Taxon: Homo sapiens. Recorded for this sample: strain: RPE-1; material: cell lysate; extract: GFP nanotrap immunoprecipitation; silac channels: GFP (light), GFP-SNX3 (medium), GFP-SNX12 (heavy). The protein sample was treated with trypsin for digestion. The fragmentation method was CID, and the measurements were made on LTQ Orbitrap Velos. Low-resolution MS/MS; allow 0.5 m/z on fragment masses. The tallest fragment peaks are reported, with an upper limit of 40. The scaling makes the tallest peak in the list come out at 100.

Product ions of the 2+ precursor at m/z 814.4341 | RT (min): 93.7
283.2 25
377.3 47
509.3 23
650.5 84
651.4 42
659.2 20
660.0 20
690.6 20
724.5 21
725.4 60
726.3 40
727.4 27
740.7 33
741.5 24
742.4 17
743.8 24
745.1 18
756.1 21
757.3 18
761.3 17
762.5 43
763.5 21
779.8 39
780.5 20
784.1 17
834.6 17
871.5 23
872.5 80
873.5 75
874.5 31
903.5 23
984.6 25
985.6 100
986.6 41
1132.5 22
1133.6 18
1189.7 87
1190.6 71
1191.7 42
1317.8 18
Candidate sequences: {"FYQGFLFSEK[Label:2H(4)]PEK[Label:2H(4)]": "high, 99%"}
Chemical formula: C79H102[2H]8N16O21; Monoisotopic mass: 1626.8534 Da; Precursor mass error: +0.2 ppm; Intensity explained: 44%; Bonds covered: 8 of 12; Precursor neutral mass: 1626.854 Da; Residues the ladder does not order: F1-Y2, S8-E9, P11-K13
Fragment assignments: y8 at 985.6 | y10 at 1189.7 | y7 at 872.5 | y10 M+1 at 1190.6 | y6 at 725.4 | y3 at 377.3 | y8 M+1 at 986.6 | a2 at 283.2 | y4 at 509.3 | b7 at 903.5 | y9 at 1132.5 | y9 M+1 at 1133.6 | y11 at 1317.8